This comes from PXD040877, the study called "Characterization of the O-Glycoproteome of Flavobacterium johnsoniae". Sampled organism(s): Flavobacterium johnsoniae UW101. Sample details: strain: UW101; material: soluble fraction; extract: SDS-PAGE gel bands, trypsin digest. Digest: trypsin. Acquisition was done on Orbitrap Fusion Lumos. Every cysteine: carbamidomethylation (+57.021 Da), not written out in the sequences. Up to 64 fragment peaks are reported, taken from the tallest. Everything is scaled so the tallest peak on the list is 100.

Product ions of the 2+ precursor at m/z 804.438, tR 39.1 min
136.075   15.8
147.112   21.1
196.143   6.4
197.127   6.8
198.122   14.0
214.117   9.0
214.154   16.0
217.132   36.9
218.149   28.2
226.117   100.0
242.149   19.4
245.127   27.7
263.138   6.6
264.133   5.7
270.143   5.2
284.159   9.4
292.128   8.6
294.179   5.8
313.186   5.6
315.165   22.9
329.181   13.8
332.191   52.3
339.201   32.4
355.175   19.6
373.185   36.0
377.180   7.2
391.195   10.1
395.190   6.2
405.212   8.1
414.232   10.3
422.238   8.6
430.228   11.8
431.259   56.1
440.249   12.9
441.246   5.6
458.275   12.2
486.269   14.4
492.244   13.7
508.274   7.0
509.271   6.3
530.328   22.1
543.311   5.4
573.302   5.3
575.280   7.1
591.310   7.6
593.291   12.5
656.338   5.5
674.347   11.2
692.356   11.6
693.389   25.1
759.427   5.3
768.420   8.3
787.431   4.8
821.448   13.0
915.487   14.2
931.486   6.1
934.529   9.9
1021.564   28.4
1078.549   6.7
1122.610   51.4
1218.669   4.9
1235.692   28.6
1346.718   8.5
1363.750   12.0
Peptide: FPQITSLQYVVNAK, 0.99
Mods: none
Molecular formula: C75H118N18O21
Calculated monoisotopic mass: 1606.8719 Da
Cleavages seen: 12 of 13
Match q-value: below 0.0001
Assignments: 147.11 = y1, 218.15 = y2, 332.19 = y3, 431.26 = y4, 530.33 = y5, 693.39 = y6, 821.45 = y7, 934.53 = y8, 1021.56 = y9, 1122.61 = y10, 1235.69 = y11, 1363.75 = y12, 245.13 = b2, 373.19 = b3, 486.27 = b4, 674.35 = b6, 787.43 = b7, 915.49 = b8, 1078.55 = b9, 315.17 = y3-NH3, 414.23 = y4-NH3, 1218.67 = y11-NH3, 1346.72 = y12-NH3, 355.18 = b3-H2O, 656.34 = b6-H2O, 217.13 = a2, 458.28 = a4, 198.12 = int(PQ-CO), 214.12 = int(VN), 214.15 = int(QI-CO), 226.12 = int(PQ), 242.15 = int(QI), 263.14 = int(YV), 264.13 = int(QY-CO), 292.13 = int(QY), 313.19 = int(VVN), 329.18 = int(SLQ), 339.20 = int(PQI), 391.20 = int(QYV), 405.21 = int(LQY), 430.23 = int(QITS), 440.25 = int(PQIT), 492.24 = int(SLQY), 136.08 = immonium Y